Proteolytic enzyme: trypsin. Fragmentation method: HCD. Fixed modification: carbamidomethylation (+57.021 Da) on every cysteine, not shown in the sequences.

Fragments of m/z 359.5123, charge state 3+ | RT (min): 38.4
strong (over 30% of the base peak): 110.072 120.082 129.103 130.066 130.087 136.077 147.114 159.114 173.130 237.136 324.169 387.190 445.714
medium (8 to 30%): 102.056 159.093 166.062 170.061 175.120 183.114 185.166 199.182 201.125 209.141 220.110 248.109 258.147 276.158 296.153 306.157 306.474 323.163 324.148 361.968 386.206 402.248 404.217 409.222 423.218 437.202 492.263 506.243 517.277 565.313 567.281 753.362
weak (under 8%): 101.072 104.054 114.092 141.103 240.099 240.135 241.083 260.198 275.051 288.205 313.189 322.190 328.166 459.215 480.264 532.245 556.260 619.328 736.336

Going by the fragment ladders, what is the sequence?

From precursor m/z 359.5123 and charge 3+, the neutral mass comes to 1075.515 Da.

The y ions, taken from the C-terminus, build up from water plus a proton (19.018):
y1 147.114: +128.096 = K
y2 276.158: +129.044 = a mass that would fit E
y3 404.217: +128.059 = Q
y4 567.281: +163.064 = Y
y5 753.362: +186.081 = W
Spacing between the final y ion and MH+: 323.16 = residues left unassigned

Partial sequence: <gap 323.16>WYQ<gap 129.044>K.

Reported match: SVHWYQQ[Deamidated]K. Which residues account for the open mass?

- SVH: calculated 323.159, observed 323.16
- Q[Deamidated]: calculated 129.043, observed 129.044
Whole peptide: calculated 1075.509 Da, measured 1075.515.

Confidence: 98%
Peak assignments: {"y1": 147.114, "y2": 276.158, "y3": 404.217, "y4": 567.281, "y5": 753.362, "y6++": 445.714, "b3": 324.169, "y1-H2O": 129.103, "y1-NH3": 130.087, "y2-H2O": 258.147, "y3-H2O": 386.206, "y3-NH3": 387.190, "y5-NH3": 736.336, "y6-NH3++": 437.202, "b3-H2O": 306.157, "a2": 159.114, "int. VH-CO": 209.141, "int. VH": 237.136, "int. HW-CO": 296.153, "int. HW": 324.148, "int. VHW": 423.218, "Q immonium": 101.072, "H immonium": 110.072, "Y immonium": 136.077, "W immonium": 159.093}